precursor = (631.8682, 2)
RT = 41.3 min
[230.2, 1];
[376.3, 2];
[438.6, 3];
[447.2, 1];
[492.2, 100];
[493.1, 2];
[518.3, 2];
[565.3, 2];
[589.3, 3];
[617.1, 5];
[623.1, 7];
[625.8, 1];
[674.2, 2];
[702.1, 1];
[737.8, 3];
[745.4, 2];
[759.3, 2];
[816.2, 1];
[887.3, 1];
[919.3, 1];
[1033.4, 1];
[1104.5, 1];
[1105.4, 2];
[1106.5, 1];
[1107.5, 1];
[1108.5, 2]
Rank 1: [TMT6plex]-NC[Carbamidomethyl]GIAAAK[TMT6plex]
Match probability: 0.90
Mods: a TMT 6/10/11-plex tag on the N-terminus, carbamidomethylation on C2 and a TMT 6/10/11-plex tag on K8
Monoisotopic mass: 1261.7218 Da
Mass error: +0.0 ppm
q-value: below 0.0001
Species: Mus musculus
Measured neutral mass: 1261.722 Da
Order not shown by the fragments: N1-I4, A7-K8
Annotation:
447.2	y2
589.3	y4
674.2	b4

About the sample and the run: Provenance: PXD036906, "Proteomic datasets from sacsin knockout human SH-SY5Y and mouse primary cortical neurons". The sample derives from Mus musculus. Digestion: trypsin. Fragmentation was carried out by CID. The fragment scans are low resolution (about ±0.5 m/z).